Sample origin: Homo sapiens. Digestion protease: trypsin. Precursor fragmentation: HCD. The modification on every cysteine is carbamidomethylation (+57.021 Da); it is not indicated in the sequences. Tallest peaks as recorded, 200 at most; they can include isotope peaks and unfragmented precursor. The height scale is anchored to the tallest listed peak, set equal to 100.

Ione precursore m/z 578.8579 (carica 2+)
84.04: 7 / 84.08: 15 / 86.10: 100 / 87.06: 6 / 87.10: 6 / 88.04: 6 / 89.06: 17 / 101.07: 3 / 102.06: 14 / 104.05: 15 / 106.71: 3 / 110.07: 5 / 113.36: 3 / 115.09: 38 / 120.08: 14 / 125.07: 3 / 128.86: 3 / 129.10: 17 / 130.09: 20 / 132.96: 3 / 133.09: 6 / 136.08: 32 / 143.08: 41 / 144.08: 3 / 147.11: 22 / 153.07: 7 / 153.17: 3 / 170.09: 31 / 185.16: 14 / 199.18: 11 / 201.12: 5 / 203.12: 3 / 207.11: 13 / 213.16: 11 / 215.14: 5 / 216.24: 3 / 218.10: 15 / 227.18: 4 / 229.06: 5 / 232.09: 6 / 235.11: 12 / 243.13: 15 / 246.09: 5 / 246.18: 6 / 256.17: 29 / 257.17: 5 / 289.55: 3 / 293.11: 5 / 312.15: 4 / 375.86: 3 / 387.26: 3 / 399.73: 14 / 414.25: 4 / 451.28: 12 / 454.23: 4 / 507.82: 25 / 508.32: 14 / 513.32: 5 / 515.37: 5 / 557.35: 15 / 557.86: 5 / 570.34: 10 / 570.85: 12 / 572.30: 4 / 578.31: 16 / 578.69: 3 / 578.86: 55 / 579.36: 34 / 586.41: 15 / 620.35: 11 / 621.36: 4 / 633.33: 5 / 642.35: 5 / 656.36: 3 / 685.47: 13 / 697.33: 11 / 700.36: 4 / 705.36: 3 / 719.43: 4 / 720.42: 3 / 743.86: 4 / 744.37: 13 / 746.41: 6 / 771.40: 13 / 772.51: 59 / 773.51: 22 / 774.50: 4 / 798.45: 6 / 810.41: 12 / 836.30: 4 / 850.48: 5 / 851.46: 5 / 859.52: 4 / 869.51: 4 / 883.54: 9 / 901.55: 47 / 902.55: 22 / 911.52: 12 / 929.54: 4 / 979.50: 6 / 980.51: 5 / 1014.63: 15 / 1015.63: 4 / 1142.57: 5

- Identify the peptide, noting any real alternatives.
  - (carb)-VLESVARIVK (confident, 99%)

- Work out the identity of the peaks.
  {"86.10": "L/I immonium", "772.51": "y7", "578.86": "precursor^2", "901.55": "y8", "143.08": "b1", "115.09": "a1", "579.36": "precursor^2 iso1", "256.17": "b2", "507.82": "y9^2", "147.11": "y1", "773.51": "y7 iso1", "902.55": "y8 iso1", "130.09": "y1-NH3", "129.10": "y1-H2O", "243.13": "internal LE", "1014.63": "y9", "586.41": "y5", "84.08": "K-NH3 immonium", "102.06": "E immonium", "508.32": "y9^2 iso1", "185.16": "internal IV-CO", "399.73": "b7^2", "685.47": "y6", "451.28": "y8^2", "570.85": "precursor-NH3^2 iso1", "213.16": "internal IV", "570.34": "precursor-NH3^2", "883.54": "y8-H2O", "84.04": "E-H2O immonium", "798.45": "b7", "87.10": "L/I immonium iso1", "246.18": "y2", "215.14": "internal LE-CO", "515.37": "y4", "642.35": "b6", "257.17": "b2 iso1", "454.23": "b4-H2O", "1015.63": "y9 iso1", "414.25": "internal SVAR", "144.08": "b1 iso1"}

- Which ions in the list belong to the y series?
  y1, y2, y4, y5, y6, y7, y8 and y9.